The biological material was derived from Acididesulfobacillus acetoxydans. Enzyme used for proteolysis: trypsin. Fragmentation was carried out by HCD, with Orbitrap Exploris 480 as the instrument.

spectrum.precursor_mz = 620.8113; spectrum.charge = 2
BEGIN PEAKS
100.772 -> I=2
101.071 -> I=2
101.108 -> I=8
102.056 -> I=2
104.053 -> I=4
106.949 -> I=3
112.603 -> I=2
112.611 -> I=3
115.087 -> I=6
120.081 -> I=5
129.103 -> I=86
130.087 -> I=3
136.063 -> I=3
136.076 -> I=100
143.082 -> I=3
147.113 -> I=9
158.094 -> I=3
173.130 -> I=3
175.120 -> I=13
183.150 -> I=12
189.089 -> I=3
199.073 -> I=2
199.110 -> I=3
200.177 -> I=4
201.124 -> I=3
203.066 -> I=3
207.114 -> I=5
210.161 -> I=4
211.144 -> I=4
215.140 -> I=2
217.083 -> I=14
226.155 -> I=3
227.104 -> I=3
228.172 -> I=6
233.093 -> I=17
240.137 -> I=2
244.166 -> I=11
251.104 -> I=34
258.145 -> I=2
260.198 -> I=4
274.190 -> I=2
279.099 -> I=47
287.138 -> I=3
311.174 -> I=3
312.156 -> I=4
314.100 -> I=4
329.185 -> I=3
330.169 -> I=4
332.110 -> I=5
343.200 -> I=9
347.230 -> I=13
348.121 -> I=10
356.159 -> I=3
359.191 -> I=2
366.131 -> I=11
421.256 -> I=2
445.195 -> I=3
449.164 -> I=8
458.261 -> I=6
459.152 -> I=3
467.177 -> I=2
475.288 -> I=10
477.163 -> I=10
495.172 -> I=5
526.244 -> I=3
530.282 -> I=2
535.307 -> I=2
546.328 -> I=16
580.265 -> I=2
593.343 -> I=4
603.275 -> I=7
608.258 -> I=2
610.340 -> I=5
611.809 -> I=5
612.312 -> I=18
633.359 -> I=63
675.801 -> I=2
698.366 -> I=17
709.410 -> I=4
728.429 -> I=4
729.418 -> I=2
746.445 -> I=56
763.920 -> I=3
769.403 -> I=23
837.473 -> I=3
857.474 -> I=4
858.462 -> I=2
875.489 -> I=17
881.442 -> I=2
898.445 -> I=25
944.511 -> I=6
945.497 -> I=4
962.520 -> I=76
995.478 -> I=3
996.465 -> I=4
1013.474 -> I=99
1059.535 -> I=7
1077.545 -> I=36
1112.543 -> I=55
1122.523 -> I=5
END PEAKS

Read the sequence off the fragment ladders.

Neutral precursor mass: 1239.608 Da, from m/z 620.8113 at charge 2+.

We read the y series from the C-terminus, starting from water plus a proton (19.018):
y1 147.113: +128.095 = K
y2 260.198: +113.085 = L/I
y3 347.230: +87.032 = S
y4 475.288: +128.058 = Q
y5 546.328: +71.040 = A
y6 633.359: +87.031 = S
y7 746.445: +113.086 = L/I
y8 875.489: +129.044 = E
y9 962.520: +87.031 = S
y10 1077.545: +115.025 = D
Final y -> MH+: 163.07 = Y

We read the b series from the N-terminus, starting from a proton (1.007):
b2 279.099: +278.092 = possibly D + Y, or F + M, or M + M(+15.99) (order not shown)
b3 366.131: +87.032 = S
b4 495.172: +129.041 = E
b5 608.258: +113.086 = L/I

Match = YDSELSAQSLK, mass (calc.) = 1239.598 Da. Telling L from I takes more than these masses.

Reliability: firm
What each peak is: y(1) = 147.113, y(2) = 260.198, y(3) = 347.230, y(4) = 475.288, y(5) = 546.328, y(6) = 633.359, y(7) = 746.445, y(8) = 875.489, y(9) = 962.520, y(10) = 1077.545, b(2) = 279.099, b(3) = 366.131, b(4) = 495.172, b(5) = 608.258, y(1)-H2O = 129.103, y(1)-NH3 = 130.087, y(4)-NH3 = 458.261, y(7)-H2O = 728.429, y(7)-NH3 = 729.418, y(8)-H2O = 857.474, y(8)-NH3 = 858.462, y(9)-H2O = 944.511, y(9)-NH3 = 945.497, y(10)-H2O = 1059.535, b(3)-H2O = 348.121, b(4)-H2O = 477.163, a(2) = 251.104, a(4) = 467.177, a(5) = 580.265, precursor-H2O²⁺ = 611.809, int. LS-CO = 173.130, int. SE-CO = 189.089, int. SE-H2O = 199.073, int. LS = 201.124, int. DS = 203.066, int. SE = 217.083, int. SAQ = 287.138, int. QSL-H2O = 311.174, int. SEL-H2O = 312.156, int. DSE-H2O = 314.100, int. QSL = 329.185, int. SEL = 330.169, int. DSE = 332.110, int. DSEL = 445.195, immonium Q = 101.071, immonium K = 101.108, immonium E = 102.056, immonium Y = 136.076
Probable second peptide in the scan: KVDEAYNFVR, charge 2, m/z 620.82; its peaks: y(1) = 175.120, b(2) = 228.172, y(2) = 274.190, b(3) = 343.200, y(3) = 421.256, y(5) = 698.366, y(6) = 769.403, y(7) = 898.445, y(8) = 1013.474, y(9) = 1112.543